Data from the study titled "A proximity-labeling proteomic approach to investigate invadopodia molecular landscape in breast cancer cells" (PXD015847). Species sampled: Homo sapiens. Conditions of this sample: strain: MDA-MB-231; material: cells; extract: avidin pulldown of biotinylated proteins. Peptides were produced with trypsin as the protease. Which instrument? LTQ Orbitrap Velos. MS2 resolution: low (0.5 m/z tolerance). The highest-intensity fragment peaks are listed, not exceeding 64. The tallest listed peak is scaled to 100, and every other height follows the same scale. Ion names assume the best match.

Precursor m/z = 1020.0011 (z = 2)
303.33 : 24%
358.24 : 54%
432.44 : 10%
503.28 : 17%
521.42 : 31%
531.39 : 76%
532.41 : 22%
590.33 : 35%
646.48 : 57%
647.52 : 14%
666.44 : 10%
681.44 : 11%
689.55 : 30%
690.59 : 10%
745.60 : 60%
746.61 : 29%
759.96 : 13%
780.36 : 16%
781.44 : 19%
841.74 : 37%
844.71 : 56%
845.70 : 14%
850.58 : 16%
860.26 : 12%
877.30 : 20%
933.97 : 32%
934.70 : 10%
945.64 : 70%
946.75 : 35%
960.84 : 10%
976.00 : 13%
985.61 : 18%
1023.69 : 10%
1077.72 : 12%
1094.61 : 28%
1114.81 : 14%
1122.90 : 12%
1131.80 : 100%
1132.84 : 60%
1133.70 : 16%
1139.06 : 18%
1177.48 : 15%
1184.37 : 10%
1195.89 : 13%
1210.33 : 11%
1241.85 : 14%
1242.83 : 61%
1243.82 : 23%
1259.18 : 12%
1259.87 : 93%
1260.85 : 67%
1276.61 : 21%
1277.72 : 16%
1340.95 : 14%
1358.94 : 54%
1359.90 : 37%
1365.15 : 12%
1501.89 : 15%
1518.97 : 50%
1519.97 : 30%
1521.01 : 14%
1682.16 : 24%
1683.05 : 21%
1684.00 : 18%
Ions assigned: 303.33 y2 | 432.44 y3 | 531.39 y4 | 646.48 y5 | 745.60 y6 | 844.71 y7 | 945.64 y8 | 1131.80 y10 | 1259.87 y11 | 1358.94 y12 | 1518.97 y13 | 759.96 y13++ | 841.74 y14++ | 877.30 y15++ | 933.97 y16++ | 358.24 b3 | 521.42 b4 | 681.44 b5 | 1023.69 b8 | 1094.61 b9 | 1114.81 y10-NH3 | 1241.85 y11-H2O | 1242.83 y11-NH3 | 1340.95 y12-H2O | 1501.89 y13-NH3 | 532.41 y4 13C | 647.52 y5 13C | 746.61 y6 13C | 845.70 y7 13C | 946.75 y8 13C | 1132.84 y10 13C | 1243.82 y11-NH3 13C | 1260.85 y11 13C | 1359.90 y12 13C | 1519.97 y13 13C
Proposed sequence: (+42.01)-MLAYC(+57.02)VQDATVVDVEKR - 99%
Calculated mass: 2037.9863 Da
Precursor error: +0.6 ppm
Backbone bonds with an ion: 15 of 16
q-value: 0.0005
From protein: SH3 and PX domain-containing protein 2A (SH3PXD2A, Q5TCZ1)
Precursor neutral mass: 2037.988 Da
Residues whose order the peaks leave open: K16-R17